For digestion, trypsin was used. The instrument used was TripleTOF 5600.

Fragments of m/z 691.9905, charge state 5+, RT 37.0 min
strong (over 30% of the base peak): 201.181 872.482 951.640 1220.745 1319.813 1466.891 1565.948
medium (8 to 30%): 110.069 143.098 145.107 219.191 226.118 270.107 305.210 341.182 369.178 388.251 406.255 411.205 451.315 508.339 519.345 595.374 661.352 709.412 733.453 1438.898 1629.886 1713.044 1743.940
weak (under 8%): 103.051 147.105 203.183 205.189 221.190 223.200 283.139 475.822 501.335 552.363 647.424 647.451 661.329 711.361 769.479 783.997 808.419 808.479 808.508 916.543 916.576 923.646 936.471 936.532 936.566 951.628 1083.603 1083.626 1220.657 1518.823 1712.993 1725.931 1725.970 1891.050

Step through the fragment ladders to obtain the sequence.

The 5+ precursor ion, m/z 691.9905, has neutral mass 3454.916 Da.

The y series goes from the C-terminus, and its starting value is water plus a proton (19.018):
y1 451.315: +432.297 = K(+304.21)
y2 508.339: +57.024 = G
y3 595.374: +87.035 = S
y4 709.412: +114.038 = N
y5 808.479: +99.067 = V
y6 936.532: +128.053 = Q
y7 1083.603: +147.071 = F
y8 1220.657: +137.054 = H
y(n) 1518.823: +298.166 = residues not identified by this step
y(n) 1743.940: +225.117 = a mass that would fit P + Q
From: last y ion; to: whole peptide (MH+); difference: 1711.98 = residues not identified by this step

b ladder as read from the N-terminus, with a proton (1.007) as the base:
b1 406.255: +405.248 = T with the terminal +304.21
b2 519.345: +113.090 = L/I
b3 951.640: +432.295 = K(+304.21)
b(n) 1220.745: +269.105 = residues not identified by this step
b(n) 1319.813: +99.068 = V
b(n) 1466.891: +147.078 = F
b(n) 1565.948: +99.057 = V

Between the cleavages of b 1565.948 and y 1743.940, by the precursor mass: 147.04 = F

Together the steps give [+304.2054]-TLK[+304.2054]<269.105>VFVF<225.117><298.166>HFQVNSGK[+304.2054], with each open stretch written as its mass. Read L as L or I.

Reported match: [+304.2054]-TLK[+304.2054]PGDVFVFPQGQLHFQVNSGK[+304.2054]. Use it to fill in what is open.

PGD accounts for the 269.105 gap (calc. 269.101).
PQ accounts for the 225.117 gap (calc. 225.111).
GQL accounts for the 298.166 gap (calc. 298.164).
Calculated mass 3454.949 Da; observed 3454.916 Da.

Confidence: confident
Peak labels:
- immonium H, 110.069
- int. PQ, 226.118
- int. PGD, 270.107
- int. PQG, 283.139
- intact tag, 305.210
- int. PGDV, 369.178
- b(1), 406.255
- y(1), 451.315
- b(2)-H2O, 501.335
- y(2), 508.339
- b(2), 519.345
- y(3), 595.374
- y(4), 709.412
- y(5), 808.479
- y(13)²⁺, 872.482
- a(3), 923.646
- y(6), 936.532
- b(3), 951.640
- y(7), 1083.603
- y(8), 1220.657
- b(6), 1220.745
- b(7), 1319.813
- b(8), 1466.891
- y(11), 1518.823
- b(9), 1565.948
- y(12)-NH3, 1629.886
- b(10), 1713.044
- y(13)-H2O, 1725.931
- y(13), 1743.940
- y(14), 1891.050